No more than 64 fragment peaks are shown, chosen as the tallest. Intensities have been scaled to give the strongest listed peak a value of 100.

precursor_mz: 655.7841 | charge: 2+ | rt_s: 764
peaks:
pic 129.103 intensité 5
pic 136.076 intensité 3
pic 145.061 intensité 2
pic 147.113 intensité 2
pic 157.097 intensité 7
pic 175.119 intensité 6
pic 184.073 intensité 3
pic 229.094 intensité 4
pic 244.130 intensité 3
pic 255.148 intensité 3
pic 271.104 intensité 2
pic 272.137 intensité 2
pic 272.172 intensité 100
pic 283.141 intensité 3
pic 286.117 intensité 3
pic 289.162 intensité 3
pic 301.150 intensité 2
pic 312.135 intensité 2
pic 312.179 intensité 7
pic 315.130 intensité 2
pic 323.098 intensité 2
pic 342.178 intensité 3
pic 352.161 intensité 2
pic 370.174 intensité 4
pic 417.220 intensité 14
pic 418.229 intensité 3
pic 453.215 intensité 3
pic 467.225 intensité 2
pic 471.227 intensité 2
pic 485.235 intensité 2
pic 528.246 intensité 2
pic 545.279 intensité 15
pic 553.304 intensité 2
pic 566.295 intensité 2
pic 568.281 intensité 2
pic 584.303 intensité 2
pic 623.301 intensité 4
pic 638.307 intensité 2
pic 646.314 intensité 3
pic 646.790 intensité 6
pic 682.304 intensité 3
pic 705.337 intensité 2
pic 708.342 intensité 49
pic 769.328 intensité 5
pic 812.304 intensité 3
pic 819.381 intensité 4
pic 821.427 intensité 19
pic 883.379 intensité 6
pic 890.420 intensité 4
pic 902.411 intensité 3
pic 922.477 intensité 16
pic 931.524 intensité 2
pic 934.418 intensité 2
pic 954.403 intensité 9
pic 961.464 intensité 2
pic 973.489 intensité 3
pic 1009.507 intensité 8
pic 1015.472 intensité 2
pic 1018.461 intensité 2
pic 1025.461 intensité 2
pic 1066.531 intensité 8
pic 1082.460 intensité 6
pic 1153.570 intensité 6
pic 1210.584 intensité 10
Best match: NNGAANSSWM[Oxidation]SR [good]
PTMs: oxidation on M10 | Calculated mass: 1309.5469 Da | Backbone bonds with an ion: 7 of 11 | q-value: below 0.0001 | Protein: Succinate dehydrogenase (Or fumarate reductase) cytochrome b subunit, b558 family (Celly_1406, F0RHW9) | Neutral mass: 1309.554 Da
Fragment ions: 175.119 (y1), 229.094 (b2), 286.117 (b3), 646.790 (p-H2O²⁺), 682.304 (y5), 705.337 (y6-CH4SO), 769.328 (y6), 819.381 (y7-CH4SO), 883.379 (y7), 890.420 (y8-CH4SO), 954.403 (y8), 1025.461 (y9), 1082.460 (y10)
Likely interfering peptide: VGSGSTIYQGANR, charge 2, m/z 655.33; its peaks: 157.097 (b2), 244.130 (b3), 289.162 (y2), 301.150 (b4), 417.220 (y4), 545.279 (y5), 708.342 (y6), 821.427 (y7), 922.477 (y8), 1009.507 (y9), 1066.531 (y10), 1153.570 (y11), 1210.584 (y12)

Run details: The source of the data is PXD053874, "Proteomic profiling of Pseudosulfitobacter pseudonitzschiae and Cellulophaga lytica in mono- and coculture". The study covers Cellulophaga lytica and Pseudosulfitobacter pseudonitzschiae. The sample: material: cells from agar colonies; medium: RMAR agar (1.2% agar). Enzyme used for proteolysis: trypsin. Setup: Orbitrap Exploris 480, HCD.